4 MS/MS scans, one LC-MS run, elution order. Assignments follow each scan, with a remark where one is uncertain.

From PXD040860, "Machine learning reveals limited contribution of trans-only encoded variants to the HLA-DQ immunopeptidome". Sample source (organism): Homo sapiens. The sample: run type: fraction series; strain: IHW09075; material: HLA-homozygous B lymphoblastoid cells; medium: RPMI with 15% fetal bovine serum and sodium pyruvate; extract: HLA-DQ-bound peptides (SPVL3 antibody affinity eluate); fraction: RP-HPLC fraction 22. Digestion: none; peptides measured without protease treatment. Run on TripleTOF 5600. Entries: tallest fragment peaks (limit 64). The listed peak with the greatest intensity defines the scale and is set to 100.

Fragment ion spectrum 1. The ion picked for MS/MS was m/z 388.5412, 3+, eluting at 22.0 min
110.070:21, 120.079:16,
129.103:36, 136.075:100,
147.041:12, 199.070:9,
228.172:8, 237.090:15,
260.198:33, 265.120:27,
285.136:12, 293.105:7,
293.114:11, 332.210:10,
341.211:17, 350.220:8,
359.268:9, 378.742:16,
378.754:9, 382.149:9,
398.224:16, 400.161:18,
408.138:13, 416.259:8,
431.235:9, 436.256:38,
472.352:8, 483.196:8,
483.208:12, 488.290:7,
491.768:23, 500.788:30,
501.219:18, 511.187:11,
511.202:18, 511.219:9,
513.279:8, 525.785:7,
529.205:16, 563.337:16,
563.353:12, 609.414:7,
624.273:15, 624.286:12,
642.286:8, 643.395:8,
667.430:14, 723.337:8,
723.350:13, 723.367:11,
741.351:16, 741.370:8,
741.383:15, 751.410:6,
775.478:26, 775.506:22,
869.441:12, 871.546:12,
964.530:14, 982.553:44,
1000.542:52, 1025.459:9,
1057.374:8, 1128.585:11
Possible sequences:
* YEDFHIVKL [95%]
Mods: none | Chemical formula: C56H82N12O15 | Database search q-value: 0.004 | Observed mass: 1162.602 Da | Order not fixed by the main ion series: K8-L9
Peak assignments: [(136.08, "immonium Y"), (1000.54, "y8"), (982.55, "y8-H2O"), (436.26, "y7++"), (260.20, "y2"), (500.79, "y8++"), (265.12, "a2"), (491.77, "y8-H2O++"), (110.07, "immonium H"), (400.16, "internal-DFH"), (120.08, "immonium F"), (529.21, "internal-EDFH"), (398.22, "internal-FHI"), (378.74, "y6++"), (408.14, "b3"), (285.14, "internal-FH"), (293.11, "b2"), (359.27, "y3"), (472.35, "y4"), (228.17, "y4-NH3++"), (350.22, "internal-HIV"), (609.41, "y5")]

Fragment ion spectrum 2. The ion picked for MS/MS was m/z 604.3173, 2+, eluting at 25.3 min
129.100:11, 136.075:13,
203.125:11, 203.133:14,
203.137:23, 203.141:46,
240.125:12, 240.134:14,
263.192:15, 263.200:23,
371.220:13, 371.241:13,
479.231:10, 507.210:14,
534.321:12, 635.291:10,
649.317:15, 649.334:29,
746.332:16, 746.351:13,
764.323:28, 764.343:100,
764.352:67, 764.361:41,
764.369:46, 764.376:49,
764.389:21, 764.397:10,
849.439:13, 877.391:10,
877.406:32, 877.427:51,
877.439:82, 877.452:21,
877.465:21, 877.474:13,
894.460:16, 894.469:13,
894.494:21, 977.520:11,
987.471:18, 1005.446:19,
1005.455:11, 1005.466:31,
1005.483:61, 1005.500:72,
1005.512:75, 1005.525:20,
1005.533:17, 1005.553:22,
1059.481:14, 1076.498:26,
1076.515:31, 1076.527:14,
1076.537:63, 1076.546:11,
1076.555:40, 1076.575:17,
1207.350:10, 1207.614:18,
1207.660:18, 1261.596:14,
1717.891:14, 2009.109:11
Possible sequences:
* KEIYDDLQAL [98%]
Mods: none | Chemical formula: C54H86N12O19 | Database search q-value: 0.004 | Observed mass: 1206.620 Da | Order not fixed by the main ion series: K1-D5
Peak assignments: [(764.34, "b6"), (1005.48, "b8"), (877.43, "b7"), (203.14, "y2"), (987.47, "b8-H2O"), (1207.61, "prec"), (746.33, "b6-H2O"), (649.32, "b5"), (1076.53, "b9"), (240.13, "b2-H2O"), (507.21, "internal-IYDD"), (1059.48, "b9-NH3"), (849.44, "a7"), (136.08, "immonium Y")]

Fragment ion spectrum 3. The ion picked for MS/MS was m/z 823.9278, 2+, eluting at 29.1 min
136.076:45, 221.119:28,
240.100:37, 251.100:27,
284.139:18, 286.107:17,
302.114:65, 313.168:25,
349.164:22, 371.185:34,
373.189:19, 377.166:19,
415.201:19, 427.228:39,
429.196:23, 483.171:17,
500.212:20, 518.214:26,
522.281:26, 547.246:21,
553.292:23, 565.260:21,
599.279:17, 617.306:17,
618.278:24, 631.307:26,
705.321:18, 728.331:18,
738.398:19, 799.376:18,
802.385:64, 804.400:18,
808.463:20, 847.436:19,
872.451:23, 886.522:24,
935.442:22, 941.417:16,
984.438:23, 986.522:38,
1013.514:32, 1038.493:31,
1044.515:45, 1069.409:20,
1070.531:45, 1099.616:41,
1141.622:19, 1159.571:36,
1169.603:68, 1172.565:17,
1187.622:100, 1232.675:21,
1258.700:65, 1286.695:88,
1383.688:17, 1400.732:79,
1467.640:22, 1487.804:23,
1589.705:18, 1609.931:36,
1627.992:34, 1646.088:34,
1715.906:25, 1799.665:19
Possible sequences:
* DWIVDRTTTVVNVE [90%]
Mods: none | Chemical formula: C72H115N19O25 | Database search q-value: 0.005 | Observed mass: 1645.841 Da | Order not fixed by the main ion series: D1-W2, V4-V10, V13-E14
Peak assignments: [(1187.62, "b10"), (1286.70, "b11"), (1400.73, "b12"), (1169.60, "b10-H2O"), (1258.70, "a11"), (302.11, "b2"), (1070.53, "b9-H2O"), (1232.68, "y11"), (415.20, "b3"), (373.19, "internal-DRT"), (1383.69, "b12-NH3")]

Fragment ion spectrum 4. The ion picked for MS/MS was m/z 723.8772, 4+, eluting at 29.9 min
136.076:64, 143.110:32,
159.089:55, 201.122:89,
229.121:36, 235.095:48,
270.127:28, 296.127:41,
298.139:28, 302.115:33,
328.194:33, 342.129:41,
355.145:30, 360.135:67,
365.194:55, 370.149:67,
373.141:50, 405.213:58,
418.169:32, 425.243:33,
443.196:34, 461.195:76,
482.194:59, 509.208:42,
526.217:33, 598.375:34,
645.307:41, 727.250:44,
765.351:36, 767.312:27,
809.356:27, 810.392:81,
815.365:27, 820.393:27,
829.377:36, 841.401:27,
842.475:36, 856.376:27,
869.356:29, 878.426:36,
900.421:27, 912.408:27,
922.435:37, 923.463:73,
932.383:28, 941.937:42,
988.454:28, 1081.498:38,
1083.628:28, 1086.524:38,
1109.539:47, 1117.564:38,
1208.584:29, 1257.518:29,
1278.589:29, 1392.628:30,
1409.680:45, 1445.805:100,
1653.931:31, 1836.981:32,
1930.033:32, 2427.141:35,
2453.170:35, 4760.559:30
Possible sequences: unassigned
Observed mass: 2891.480 Da